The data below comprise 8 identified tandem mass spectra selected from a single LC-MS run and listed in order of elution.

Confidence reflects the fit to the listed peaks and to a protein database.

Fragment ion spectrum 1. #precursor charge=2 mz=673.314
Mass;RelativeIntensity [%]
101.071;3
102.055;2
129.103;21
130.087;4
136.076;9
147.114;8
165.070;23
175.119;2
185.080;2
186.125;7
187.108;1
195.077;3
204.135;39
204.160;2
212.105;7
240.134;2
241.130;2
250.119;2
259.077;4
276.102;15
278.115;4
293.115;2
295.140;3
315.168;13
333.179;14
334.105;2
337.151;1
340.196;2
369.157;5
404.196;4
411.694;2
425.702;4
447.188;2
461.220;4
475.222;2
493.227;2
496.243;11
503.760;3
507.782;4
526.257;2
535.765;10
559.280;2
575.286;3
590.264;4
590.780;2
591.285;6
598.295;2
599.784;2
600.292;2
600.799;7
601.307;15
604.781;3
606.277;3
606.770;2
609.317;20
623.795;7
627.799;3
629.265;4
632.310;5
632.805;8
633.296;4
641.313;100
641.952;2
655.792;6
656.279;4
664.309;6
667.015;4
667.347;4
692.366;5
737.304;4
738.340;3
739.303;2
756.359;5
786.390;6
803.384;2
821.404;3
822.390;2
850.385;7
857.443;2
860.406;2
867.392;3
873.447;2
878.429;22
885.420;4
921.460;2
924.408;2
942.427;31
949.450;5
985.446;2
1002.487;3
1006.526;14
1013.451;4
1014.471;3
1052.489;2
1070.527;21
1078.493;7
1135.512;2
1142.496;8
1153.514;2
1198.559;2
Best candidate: M[Oxidation]QKGEM[Oxidation]LYEGK
Est. probability: 99%
Modified residues: oxidation on M1 and oxidation on M6 | Theoretical neutral mass: 1344.6054 Da | Bonds covered: 9 of 10 | Protein match: Phosphoribosylaminoimidazole-succinocarboxamide synthase (purC, A0A1M6IVI9)
Peak assignments: 147.11 -> y1, 204.14 -> y2, 333.18 -> y3, 496.24 -> y4, 756.36 -> y6, 942.43 -> y8, 1070.53 -> y9, 535.77 -> y9^2+, 276.10 -> b2, 404.20 -> b3, 461.22 -> b4, 590.26 -> b5, 737.30 -> b6, 369.16 -> b6^2+, 850.39 -> b7, 1013.45 -> b8, 1142.50 -> b9, 129.10 -> y1-H2O, 130.09 -> y1-NH3, 186.13 -> y2-H2O, 187.11 -> y2-NH3, 315.17 -> y3-H2O, 692.37 -> y6-CH4SO, 821.40 -> y7-CH4SO, 867.39 -> y7-H2O, 878.43 -> y8-CH4SO, 924.41 -> y8-H2O, 1006.53 -> y9-CH4SO, 591.29 -> y10-NH3^2+, 212.11 -> b2-CH4SO, 259.08 -> b2-NH3, 786.39 -> b7-CH4SO, 949.45 -> b8-CH4SO, 1078.49 -> b9-CH4SO, 1135.51 -> b10-CH4SO, 822.39 -> a7, 985.45 -> a8, 641.31 -> precursor-CH4SO^2+, 664.31 -> precursor-H2O^2+, 293.12 -> YE internal, 334.11 -> GEM[Oxidation] internal, 101.07 -> immonium Q, 102.06 -> immonium E, 136.08 -> immonium Y

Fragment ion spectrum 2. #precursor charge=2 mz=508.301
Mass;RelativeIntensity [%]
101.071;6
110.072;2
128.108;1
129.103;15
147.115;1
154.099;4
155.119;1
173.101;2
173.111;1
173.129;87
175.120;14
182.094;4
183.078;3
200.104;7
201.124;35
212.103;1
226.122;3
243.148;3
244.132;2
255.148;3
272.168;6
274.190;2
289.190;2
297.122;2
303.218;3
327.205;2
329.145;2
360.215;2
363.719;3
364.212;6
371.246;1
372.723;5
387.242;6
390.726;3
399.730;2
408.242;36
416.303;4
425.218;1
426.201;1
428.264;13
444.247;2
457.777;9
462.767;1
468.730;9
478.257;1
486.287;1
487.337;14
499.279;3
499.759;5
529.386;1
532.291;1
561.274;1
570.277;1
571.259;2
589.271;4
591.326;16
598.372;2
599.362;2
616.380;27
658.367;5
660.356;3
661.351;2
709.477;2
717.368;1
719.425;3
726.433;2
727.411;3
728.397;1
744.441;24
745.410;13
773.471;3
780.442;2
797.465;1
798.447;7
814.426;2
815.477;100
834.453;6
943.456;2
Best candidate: TVAQEALKR
Est. probability: 99%
Modified residues: none | Theoretical neutral mass: 1014.5822 Da | Bonds covered: 8 of 8
Peak assignments: 175.12 -> y1, 303.22 -> y2, 416.30 -> y3, 487.34 -> y4, 616.38 -> y5, 744.44 -> y6, 372.72 -> y6^2+, 815.48 -> y7, 408.24 -> y7^2+, 457.78 -> y8^2+, 201.12 -> b2, 598.37 -> y5-H2O, 726.43 -> y6-H2O, 727.41 -> y6-NH3, 363.72 -> y6-H2O^2+, 364.21 -> y6-NH3^2+, 797.47 -> y7-H2O, 798.45 -> y7-NH3, 399.73 -> y7-NH3^2+, 173.13 -> a2, 200.10 -> AQ internal, 329.15 -> AQE internal, 101.07 -> immonium Q

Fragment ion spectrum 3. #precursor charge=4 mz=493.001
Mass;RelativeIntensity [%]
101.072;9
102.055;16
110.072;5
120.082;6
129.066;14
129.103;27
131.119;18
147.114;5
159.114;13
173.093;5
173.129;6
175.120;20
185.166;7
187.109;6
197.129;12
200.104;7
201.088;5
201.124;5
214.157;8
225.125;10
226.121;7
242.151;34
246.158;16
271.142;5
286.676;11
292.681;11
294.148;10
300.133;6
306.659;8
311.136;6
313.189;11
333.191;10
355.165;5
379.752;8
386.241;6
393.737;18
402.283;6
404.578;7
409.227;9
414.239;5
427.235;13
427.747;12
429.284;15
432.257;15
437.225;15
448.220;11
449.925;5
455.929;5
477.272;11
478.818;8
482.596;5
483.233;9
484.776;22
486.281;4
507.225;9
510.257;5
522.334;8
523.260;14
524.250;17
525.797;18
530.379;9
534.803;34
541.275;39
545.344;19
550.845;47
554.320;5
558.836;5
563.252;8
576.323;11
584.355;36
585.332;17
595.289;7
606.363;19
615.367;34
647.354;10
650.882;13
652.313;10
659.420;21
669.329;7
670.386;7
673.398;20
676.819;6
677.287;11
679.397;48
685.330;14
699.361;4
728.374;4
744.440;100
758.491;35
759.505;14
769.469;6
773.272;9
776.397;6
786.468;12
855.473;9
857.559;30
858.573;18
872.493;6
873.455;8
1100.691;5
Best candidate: SVKDGIPNRDPLNDSDAR
Est. probability: 90%
Modified residues: none | Theoretical neutral mass: 1967.9661 Da | Bonds covered: 7 of 17 | Protein match: CRISPR-associated protein, Csh2 family (SAMN02745219_03416, A0A1M6MEL9)
Peak assignments: 175.12 -> y1, 246.16 -> y2, 448.22 -> y4, 563.25 -> y5, 677.29 -> y6, 685.33 -> y12^2+, 187.11 -> b2, 676.82 -> y12-NH3^2+, 159.11 -> a2

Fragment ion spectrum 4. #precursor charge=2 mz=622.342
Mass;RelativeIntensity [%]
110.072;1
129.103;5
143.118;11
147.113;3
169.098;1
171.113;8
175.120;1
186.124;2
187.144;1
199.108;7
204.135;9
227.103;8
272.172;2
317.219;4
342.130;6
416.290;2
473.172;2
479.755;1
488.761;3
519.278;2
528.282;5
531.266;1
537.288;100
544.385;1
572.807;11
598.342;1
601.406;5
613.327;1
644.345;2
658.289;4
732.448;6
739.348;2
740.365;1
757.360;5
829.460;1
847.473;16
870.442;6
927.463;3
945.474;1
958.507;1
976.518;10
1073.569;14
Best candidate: VAPEDMGKVIGK
Est. probability: 99%
Modified residues: none | Theoretical neutral mass: 1242.6642 Da | Bonds covered: 11 of 11
Peak assignments: 147.11 -> y1, 204.14 -> y2, 317.22 -> y3, 416.29 -> y4, 544.39 -> y5, 601.41 -> y6, 732.45 -> y7, 847.47 -> y8, 976.52 -> y9, 488.76 -> y9^2+, 1073.57 -> y10, 537.29 -> y10^2+, 572.81 -> y11^2+, 171.11 -> b2, 927.46 -> b9, 129.10 -> y1-H2O, 186.12 -> y2-H2O, 829.46 -> y8-H2O, 958.51 -> y9-H2O, 479.76 -> y9-H2O^2+, 528.28 -> y10-H2O^2+, 143.12 -> a2, 169.10 -> AP internal, 199.11 -> PE-CO internal, 227.10 -> PE internal, 342.13 -> PED internal, 473.17 -> PEDM internal, 658.29 -> PEDMGK internal

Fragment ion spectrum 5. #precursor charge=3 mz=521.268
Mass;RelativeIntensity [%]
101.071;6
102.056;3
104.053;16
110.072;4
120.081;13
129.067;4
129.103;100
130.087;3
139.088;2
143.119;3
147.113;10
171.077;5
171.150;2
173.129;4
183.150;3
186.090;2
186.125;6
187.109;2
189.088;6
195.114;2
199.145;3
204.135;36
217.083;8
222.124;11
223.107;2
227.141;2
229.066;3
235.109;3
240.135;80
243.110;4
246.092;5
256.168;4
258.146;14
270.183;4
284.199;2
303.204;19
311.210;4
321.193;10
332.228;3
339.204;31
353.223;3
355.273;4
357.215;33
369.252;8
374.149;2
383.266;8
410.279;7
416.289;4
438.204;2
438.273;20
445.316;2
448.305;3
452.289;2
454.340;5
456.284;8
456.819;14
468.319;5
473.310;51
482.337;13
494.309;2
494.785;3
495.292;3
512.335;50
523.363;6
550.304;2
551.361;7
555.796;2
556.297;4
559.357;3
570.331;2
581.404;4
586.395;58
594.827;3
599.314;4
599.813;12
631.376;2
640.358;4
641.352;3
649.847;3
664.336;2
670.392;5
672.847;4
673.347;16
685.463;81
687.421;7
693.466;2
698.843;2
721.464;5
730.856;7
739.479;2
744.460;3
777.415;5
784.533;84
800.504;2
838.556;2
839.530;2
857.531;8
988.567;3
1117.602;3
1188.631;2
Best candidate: MNQAEMGIQNLKGK
Est. probability: 90%
Modified residues: none | Theoretical neutral mass: 1560.7752 Da | Bonds covered: 12 of 13 | Protein match: Cell division protein FtsZ (ftsZ, A0A1M6CE60)
Peak assignments: 147.11 -> y1, 204.14 -> y2, 332.23 -> y3, 445.32 -> y4, 559.36 -> y5, 687.42 -> y6, 800.50 -> y7, 857.53 -> y8, 988.57 -> y9, 494.79 -> y9^2+, 1117.60 -> y10, 1188.63 -> y11, 594.83 -> y11^2+, 246.09 -> b2, 374.15 -> b3, 129.10 -> y1-H2O, 130.09 -> y1-NH3, 186.13 -> y2-H2O, 187.11 -> y2-NH3, 670.39 -> y6-NH3, 550.30 -> y10-H2O^2+, 649.85 -> y12-H2O^2+, 229.07 -> b2-NH3, 101.07 -> immonium Q, 102.06 -> immonium E, 104.05 -> immonium M, 495.29 -> y9^2+ 13C
Apparently also in the isolation window: EKVVIGLVGK [z=2] - 258.15 -> b2, 303.20 -> y3, 357.22 -> b3, 416.29 -> y4, 456.28 -> b4, 473.31 -> y5, 586.40 -> y6, 685.46 -> y7, 739.48 -> b7, 784.53 -> y8

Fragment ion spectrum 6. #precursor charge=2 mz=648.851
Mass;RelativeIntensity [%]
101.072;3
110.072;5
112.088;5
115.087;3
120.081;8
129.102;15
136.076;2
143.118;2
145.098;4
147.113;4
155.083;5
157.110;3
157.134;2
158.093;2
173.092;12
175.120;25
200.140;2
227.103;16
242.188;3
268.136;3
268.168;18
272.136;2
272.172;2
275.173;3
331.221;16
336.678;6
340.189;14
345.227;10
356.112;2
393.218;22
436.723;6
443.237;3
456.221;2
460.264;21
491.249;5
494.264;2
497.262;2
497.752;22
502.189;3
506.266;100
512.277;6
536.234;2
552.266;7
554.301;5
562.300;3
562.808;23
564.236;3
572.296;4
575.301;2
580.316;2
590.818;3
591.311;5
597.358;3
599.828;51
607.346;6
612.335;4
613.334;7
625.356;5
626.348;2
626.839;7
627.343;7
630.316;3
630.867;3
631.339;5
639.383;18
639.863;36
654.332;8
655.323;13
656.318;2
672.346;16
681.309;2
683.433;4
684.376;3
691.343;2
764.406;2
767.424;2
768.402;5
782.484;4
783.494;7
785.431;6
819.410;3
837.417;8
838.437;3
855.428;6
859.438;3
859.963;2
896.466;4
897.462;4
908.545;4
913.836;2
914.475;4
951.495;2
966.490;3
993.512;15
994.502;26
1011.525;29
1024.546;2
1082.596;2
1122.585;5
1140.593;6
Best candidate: ATLPELPDERR
Est. probability: 99%
Modified residues: none | Theoretical neutral mass: 1295.6834 Da | Bonds covered: 9 of 10 | Protein match: Aspartyl/glutamyl-tRNA(Asn/Gln) amidotransferase subunit B (gatB, A0A1M6ITQ7)
Peak assignments: 175.12 -> y1, 331.22 -> y2, 460.26 -> y3, 672.35 -> y5, 336.68 -> y5^2+, 785.43 -> y6, 393.22 -> y6^2+, 914.48 -> y7, 1011.53 -> y8, 506.27 -> y8^2+, 562.81 -> y9^2+, 613.33 -> y10^2+, 173.09 -> b2, 512.28 -> b5, 625.36 -> b6, 966.49 -> b9, 1122.59 -> b10, 157.11 -> y1-H2O, 158.09 -> y1-NH3, 443.24 -> y3-NH3, 654.33 -> y5-H2O, 655.32 -> y5-NH3, 767.42 -> y6-H2O, 768.40 -> y6-NH3, 896.47 -> y7-H2O, 993.51 -> y8-H2O, 994.50 -> y8-NH3, 497.26 -> y8-H2O^2+, 497.75 -> y8-NH3^2+, 554.30 -> y9-NH3^2+, 155.08 -> b2-H2O, 268.17 -> b3-H2O, 494.26 -> b5-H2O, 607.35 -> b6-H2O, 145.10 -> a2, 227.10 -> PE internal, 340.19 -> LPE internal, 552.27 -> PELPD internal, 681.31 -> PELPDE internal, 112.09 -> immonium R-NH3, 897.46 -> y7-H2O 13C

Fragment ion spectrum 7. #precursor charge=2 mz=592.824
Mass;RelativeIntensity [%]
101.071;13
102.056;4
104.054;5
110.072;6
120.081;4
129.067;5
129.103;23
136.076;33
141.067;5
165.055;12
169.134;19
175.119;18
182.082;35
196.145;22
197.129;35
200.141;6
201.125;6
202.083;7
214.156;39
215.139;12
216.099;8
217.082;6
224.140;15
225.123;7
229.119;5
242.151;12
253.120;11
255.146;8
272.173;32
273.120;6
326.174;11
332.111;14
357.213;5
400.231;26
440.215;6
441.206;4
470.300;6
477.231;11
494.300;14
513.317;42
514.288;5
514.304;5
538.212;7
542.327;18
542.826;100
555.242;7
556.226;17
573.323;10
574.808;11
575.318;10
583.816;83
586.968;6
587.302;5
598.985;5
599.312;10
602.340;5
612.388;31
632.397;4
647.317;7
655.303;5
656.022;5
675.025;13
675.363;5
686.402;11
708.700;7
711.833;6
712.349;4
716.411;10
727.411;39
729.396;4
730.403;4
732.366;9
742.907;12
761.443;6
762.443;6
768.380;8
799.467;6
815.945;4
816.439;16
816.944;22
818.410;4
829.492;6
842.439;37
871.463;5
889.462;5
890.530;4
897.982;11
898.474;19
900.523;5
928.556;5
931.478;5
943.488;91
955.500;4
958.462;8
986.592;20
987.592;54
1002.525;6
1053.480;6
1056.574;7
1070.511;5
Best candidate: QLTDDVIQPR
Est. probability: 90%
Modified residues: none | Theoretical neutral mass: 1183.6197 Da | Bonds covered: 9 of 9 | Protein match: Hydrophobic/amphiphilic exporter-1, HAE1 family (SAMN02745219_02166, A0A1M6I0K6)
Peak assignments: 175.12 -> y1, 272.17 -> y2, 400.23 -> y3, 513.32 -> y4, 612.39 -> y5, 727.41 -> y6, 842.44 -> y7, 943.49 -> y8, 1056.57 -> y9, 242.15 -> b2, 255.15 -> y2-NH3, 224.14 -> b2-H2O, 225.12 -> b2-NH3, 326.17 -> b3-NH3, 440.22 -> b4-H2O, 555.24 -> b5-H2O, 556.23 -> b5-NH3, 655.30 -> b6-NH3, 768.38 -> b7-NH3, 101.07 -> a1, 214.16 -> a2, 583.82 -> precursor-H2O^2+, 332.11 -> TDD internal

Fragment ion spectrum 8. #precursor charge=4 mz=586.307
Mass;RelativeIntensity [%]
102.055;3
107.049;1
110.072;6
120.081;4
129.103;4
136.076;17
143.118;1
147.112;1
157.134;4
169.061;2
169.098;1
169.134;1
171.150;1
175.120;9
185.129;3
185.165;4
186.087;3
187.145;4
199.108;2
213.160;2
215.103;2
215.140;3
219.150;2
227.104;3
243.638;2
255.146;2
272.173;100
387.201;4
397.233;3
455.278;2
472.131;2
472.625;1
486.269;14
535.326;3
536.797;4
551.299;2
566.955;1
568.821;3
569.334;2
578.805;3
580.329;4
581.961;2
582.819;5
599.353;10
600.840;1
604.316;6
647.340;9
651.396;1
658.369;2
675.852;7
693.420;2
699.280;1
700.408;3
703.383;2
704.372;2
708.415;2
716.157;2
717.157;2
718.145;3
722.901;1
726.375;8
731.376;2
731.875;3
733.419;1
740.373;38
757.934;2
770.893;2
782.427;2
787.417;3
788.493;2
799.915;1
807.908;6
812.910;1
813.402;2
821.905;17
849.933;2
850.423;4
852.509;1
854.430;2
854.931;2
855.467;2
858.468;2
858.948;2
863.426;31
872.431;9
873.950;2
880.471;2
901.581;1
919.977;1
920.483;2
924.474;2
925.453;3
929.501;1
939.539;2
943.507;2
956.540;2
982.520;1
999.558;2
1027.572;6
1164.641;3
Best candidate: GQLRPVGFTAHEGEYTIVDPR
Est. probability: 99%
Modified residues: none | Theoretical neutral mass: 2341.1815 Da | Bonds covered: 16 of 20 | Protein match: Radical SAM superfamily enzyme YgiQ, UPF0313 family (SAMN02745219_03348, A0A1M6M6W0)
Peak assignments: 175.12 -> y1, 272.17 -> y2, 387.20 -> y3, 486.27 -> y4, 243.64 -> y4^2+, 599.35 -> y5, 700.41 -> y6, 186.09 -> b2, 455.28 -> b4, 651.40 -> b6, 708.42 -> b7, 956.54 -> b9, 1027.57 -> b10, 1164.64 -> b11, 582.82 -> b11^2+, 647.34 -> b12^2+, 675.85 -> b13^2+, 740.37 -> b14^2+, 821.91 -> b15^2+, 872.43 -> b16^2+, 581.96 -> b16^3+, 255.15 -> y2-NH3, 169.06 -> b2-NH3, 863.43 -> b16-H2O^2+, 185.17 -> IV-CO internal, 187.15 -> TI-CO internal, 213.16 -> IV internal, 215.10 -> VD internal, 215.14 -> TI internal, 102.06 -> immonium E, 110.07 -> immonium H, 120.08 -> immonium F, 136.08 -> immonium Y

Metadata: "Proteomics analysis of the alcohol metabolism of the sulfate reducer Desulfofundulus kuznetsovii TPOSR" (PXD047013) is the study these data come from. Sample species: Desulfofundulus sp. TPOSR. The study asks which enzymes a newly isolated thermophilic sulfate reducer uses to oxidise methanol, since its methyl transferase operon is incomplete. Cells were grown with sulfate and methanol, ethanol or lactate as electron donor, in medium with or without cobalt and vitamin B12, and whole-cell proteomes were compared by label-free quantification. Conditions of this sample: strain: TPOSR (DSM 110707); genome: GCF_011393055.1; material: cells; treatment: lactate (20 mM) as electron donor; time: mid-exponential phase. The peptides result from digestion with trypsin. Acquisition details: instrument Orbitrap Exploris 480, fragmentation HCD.